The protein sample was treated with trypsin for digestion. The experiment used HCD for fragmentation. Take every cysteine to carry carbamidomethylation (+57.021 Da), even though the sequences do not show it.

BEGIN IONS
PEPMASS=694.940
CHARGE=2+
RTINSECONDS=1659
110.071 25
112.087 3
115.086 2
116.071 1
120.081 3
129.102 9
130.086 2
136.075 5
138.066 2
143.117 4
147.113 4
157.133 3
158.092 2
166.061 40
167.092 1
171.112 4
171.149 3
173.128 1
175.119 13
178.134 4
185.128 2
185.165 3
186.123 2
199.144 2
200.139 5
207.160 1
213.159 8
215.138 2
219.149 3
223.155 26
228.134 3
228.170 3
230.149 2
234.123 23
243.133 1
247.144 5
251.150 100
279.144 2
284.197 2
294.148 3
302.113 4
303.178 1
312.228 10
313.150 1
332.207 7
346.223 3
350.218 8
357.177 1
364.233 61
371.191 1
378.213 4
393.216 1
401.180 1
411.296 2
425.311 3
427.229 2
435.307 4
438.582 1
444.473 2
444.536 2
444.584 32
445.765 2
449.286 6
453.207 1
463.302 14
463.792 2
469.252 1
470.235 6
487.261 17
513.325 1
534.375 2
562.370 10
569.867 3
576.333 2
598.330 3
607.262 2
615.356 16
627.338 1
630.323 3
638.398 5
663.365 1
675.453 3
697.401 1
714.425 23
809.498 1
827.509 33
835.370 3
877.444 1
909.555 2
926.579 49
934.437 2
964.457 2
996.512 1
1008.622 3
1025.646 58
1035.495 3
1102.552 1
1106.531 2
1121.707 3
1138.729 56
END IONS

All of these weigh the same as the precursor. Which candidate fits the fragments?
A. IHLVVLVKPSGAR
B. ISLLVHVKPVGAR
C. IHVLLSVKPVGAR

Final answer: A, IHLVVLVKPSGAR. Matching the b and y ions to the spectrum gives 18 for A, 4 for B and 11 for C.

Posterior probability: 99%
Explained peaks: Imm-H (110.071), Imm-R-17 (112.087), y1-17 (158.092), int(VV-28) (171.149), y1 (175.119), int(LV-28) (185.165), int(VV) (199.144), int(LV) (213.159), a2 (223.155), int(VK) (228.170), b2 (251.150), y3 (303.178), int(LVV) (312.228), int(PSGA) (313.150), b3-18 (346.223), int(HLV) (350.218), b3 (364.233), int(VVLV) (411.296), int(LVVL) (425.311), a4 (435.307), int(HLVV) (449.286), b4 (463.302), y9(2+) (463.792), y5-18 (469.252), y5-17 (470.235), y5 (487.261), y10(2+) (513.325), a5 (534.375), b5 (562.370), y11(2+) (569.867), y6-17 (598.330), y6 (615.356), y12(2+) (638.398), b6 (675.453), y7-17 (697.401), y7 (714.425), y8-18 (809.498), y8 (827.509), y9-17 (909.555), y9 (926.579), y10-17 (1008.622), y10 (1025.646), y11-17 (1121.707), y11 (1138.729)